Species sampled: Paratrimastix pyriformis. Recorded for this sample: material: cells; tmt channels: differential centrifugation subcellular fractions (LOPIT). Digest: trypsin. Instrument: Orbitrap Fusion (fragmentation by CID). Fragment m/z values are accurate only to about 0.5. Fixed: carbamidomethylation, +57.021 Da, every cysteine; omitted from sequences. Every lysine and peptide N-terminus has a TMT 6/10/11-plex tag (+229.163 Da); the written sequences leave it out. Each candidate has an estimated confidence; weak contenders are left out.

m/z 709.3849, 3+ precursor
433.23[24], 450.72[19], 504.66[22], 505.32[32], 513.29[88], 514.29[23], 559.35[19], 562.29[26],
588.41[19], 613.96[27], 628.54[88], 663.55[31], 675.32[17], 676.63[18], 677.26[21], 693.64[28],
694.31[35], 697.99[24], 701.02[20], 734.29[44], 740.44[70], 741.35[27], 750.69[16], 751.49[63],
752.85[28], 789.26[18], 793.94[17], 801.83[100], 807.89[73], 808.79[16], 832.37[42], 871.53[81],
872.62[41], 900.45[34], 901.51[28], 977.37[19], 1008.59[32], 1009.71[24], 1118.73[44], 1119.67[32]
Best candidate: QAATAEVFAHMNIPQIR
Reliability: fairly confident
Next best: none close
Mods: only the fixed ones
Chemical formula: C91[13C]4H153N26[15N]O26S
Monoisotopic mass: 2125.1305 Da
Mass error: +1.1 ppm
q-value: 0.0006
Source protein: dihydropyrimidine dehydrogenase (NADP(+)) (PAPYR_2780, A0ABQ8UP25)
Position in protein: 155-171
Measured neutral mass: 2125.133 Da
Termini: one end was not made by the enzyme
Order taken from the database: Q1-E6, F8-A9, N12-I13, P14-R17
Explained peaks:
433.23[24] n/a, 450.72[19] n/a, 504.66[22] y(8)++, 505.32[32] n/a, 513.29[88] y(4), 514.29[23] y(4) isotope, 559.35[19] n/a, 562.29[26] n/a,
588.41[19] n/a, 613.96[27] y(10)++, 628.54[88] b(10)++, 663.55[31] y(11)++, 675.32[17] n/a, 676.63[18] n/a, 677.26[21] n/a, 693.64[28] n/a,
694.31[35] b(11)++, 697.99[24] n/a, 701.02[20] n/a, 734.29[44] n/a, 740.44[70] y(6), 741.35[27] y(6) isotope, 750.69[16] n/a, 751.49[63] n/a,
752.85[28] n/a, 789.26[18] n/a, 793.94[17] n/a, 801.83[100] n/a, 807.89[73] b(13)++, 808.79[16] n/a, 832.37[42] n/a, 871.53[81] y(7),
872.62[41] y(7) isotope, 900.45[34] b(7), 901.51[28] n/a, 977.37[19] n/a, 1008.59[32] y(8), 1009.71[24] y(8) isotope, 1118.73[44] b(9), 1119.67[32] b(9) isotope